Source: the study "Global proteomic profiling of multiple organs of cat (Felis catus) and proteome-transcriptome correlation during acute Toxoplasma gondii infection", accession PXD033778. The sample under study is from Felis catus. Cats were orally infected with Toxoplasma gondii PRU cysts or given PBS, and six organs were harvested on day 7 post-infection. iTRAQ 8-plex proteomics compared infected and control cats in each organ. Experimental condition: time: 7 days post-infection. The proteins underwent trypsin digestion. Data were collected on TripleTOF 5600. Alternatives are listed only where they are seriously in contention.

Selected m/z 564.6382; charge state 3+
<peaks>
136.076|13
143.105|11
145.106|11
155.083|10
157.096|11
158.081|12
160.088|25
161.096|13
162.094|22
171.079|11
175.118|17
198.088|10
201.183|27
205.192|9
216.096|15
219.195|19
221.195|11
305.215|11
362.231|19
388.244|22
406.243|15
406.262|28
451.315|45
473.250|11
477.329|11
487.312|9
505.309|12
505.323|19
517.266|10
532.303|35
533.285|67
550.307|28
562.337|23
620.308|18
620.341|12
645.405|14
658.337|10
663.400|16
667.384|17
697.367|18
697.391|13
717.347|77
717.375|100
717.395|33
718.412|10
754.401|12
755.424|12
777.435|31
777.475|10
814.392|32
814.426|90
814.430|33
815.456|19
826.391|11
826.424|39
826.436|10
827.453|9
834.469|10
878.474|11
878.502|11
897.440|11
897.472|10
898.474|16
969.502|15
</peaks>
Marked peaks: y1 +R at 175.118, y5 at 533.285, y6 +S at 620.308, y7 +P at 717.375, y8 +P at 814.426, b1 +(itraq8)-T at 406.262, b2 +V at 505.323, b4 +GT at 663.400, b5 +N at 777.435, b6 +T at 878.502, y9-H2O at 897.472, b2-H2O at 487.312, a2 at 477.329, cleaved tag at 305.215
Putative IDs:
* (itraq8)-TVGTNTPPSPGFGR (confidence 0.99)
PTMs: an iTRAQ 8-plex tag on the N-terminus
Chemical formula: C67[13C]7H118N21[15N]O23
Calculated mass: 1690.8945 Da
Precursor error: -1.0 ppm
Share of listed intensity explained: 33%
Protein match: Tensin 1 (TNS1, A0ABI7Y9K7)
Protein positions: 1350-1363
Organism: Felis catus
Order taken from the database: G3-T4, P10-G13